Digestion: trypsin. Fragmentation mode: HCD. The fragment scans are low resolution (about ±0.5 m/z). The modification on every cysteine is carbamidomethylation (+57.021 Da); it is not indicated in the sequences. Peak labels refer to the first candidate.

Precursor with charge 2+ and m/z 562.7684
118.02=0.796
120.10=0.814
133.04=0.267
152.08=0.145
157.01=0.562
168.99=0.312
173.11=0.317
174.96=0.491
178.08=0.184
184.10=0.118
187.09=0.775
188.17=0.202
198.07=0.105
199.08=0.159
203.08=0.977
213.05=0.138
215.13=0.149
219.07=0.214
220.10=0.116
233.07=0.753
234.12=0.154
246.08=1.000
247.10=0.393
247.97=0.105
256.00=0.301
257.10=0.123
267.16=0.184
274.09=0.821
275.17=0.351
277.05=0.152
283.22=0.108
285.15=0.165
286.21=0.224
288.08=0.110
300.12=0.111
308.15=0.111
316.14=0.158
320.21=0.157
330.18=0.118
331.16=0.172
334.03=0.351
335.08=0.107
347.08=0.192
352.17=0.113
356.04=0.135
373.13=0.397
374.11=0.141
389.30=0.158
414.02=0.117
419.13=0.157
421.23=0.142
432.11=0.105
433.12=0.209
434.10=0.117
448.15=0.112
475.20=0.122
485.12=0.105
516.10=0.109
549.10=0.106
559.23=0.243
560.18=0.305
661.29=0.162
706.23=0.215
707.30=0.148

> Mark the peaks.
118.02 y1
233.07 y2
320.21 y3
419.13 y4
274.09 b2
373.13 b3
559.23 b5
706.23 b6
256.00 b2-H2O
133.04 a1
246.08 a2
120.10 F immonium
374.11 b3 iso1

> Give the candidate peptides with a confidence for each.
1. CLVGEFVSDV	confident

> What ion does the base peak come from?
m/z 246.08: a2, the first 2 residues (CL), charge 1+, minus CO.

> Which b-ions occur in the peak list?
b2, b3, b5 and b6.

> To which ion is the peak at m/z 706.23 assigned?
The ion at m/z 706.23 is b6, corresponding to the first 6 residues (CLVGEF), charge 1+.